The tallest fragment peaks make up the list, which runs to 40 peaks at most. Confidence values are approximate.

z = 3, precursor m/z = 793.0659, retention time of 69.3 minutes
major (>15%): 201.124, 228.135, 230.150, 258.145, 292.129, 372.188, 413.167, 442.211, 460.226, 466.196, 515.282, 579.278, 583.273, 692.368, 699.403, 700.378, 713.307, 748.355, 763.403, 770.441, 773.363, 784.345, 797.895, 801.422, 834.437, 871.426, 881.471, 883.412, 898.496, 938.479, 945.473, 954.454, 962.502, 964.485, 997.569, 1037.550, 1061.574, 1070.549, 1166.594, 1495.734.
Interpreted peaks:
y4	466.196
y5	579.278
y6	692.368
y7	763.403
y8	834.437
y9	962.502
y10	1061.574
b2	258.145
b3	372.188
b6	713.307
b7	784.345
b8	883.412
b9	954.454
y5-CH4SO	515.282
y7-CH4SO	699.403
y8-CH4SO	770.441
y9-CH4SO	898.496
y9-NH3	945.473
y10-CH4SO	997.569
a2	230.150
int. IN	228.135
int. AYG	292.129
int. PDEA	413.167
int. PDEAVA	583.273
Top candidate: (cam)-SINPDEAVAYGAAVQAAILM(ox)GDK - 70%
Neutral mass: 2376.176 Da

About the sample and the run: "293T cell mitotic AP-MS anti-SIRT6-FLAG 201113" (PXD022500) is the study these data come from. The material is from Homo sapiens. Paclitaxel-arrested 293T cells lysed, anti-FLAG immunoprecipitation, SDS-PAGE, in-gel tryptic digestion; nano-LC C18 120 min gradient, Q Exactive HF-X DDA, ion trap CID MS/MS; Sequest HT/Proteome Discoverer and SAINT scoring. Protein digestion was performed with trypsin. Fragmentation technique: HCD.